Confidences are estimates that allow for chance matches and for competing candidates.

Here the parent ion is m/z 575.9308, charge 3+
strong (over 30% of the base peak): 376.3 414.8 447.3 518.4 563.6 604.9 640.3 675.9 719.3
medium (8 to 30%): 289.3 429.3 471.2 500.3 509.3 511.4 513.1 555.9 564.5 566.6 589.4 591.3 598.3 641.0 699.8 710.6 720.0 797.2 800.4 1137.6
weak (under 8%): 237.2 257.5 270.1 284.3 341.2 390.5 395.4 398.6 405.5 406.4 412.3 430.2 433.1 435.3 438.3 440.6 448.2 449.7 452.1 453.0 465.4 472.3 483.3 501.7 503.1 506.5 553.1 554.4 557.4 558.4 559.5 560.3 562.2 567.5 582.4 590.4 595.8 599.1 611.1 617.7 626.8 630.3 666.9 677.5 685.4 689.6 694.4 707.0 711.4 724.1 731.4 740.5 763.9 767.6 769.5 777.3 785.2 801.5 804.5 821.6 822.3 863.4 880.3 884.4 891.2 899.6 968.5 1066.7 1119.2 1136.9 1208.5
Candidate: S[Phospho]SGGSIDLTPAAAAASNR
Chance of being right: 50%
Not ruled out: SS[Phospho]GGSIDLTPAAAAASNR - 40%; SSGGS[Phospho]IDLTPAAAAASNR - 10%
Positional isomers that this scan does not fully resolve.
Neutral mass: 1724.771 Da
Assigned peaks (best match):
  640.3 b14++
  675.9 b15++
  376.3 y3+
  447.3 y4+
  604.9 b13++
  518.4 y5+
  414.8 y9++
  719.3 b16++
  800.4 b9-H3PO4+
  589.4 y6+
  555.9 b13-H3PO4++
  289.3 y2+
  471.2 b6-H3PO4+
  710.6 b16-H2O++
  500.3 y5-H2O+
  591.3 b14-H3PO4++
  1137.6 b12+
  429.3 y4-H2O+
  801.5 b9-H3PO4+ M+1
  465.4 y10++
  448.2 y4+ M+1
  1208.5 b13+
  731.4 y8+
  590.4 y6+ M+1
  472.3 b6-H3PO4+ M+1

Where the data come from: Phosphopeptide-enriched digests of Chlamydomonas cells analysed by LC-MS/MS on an LTQ Orbitrap. The sample: organism: Chlamydomonas reinhardtii; material: cells; genotype: tar1-1 mutant; medium: photoautotrophic, nitrogen-deficient, air with 5% CO2. Digested with trypsin. Spectrometer: LTQ Orbitrap. Expect fragment mass errors of up to 0.5 m/z.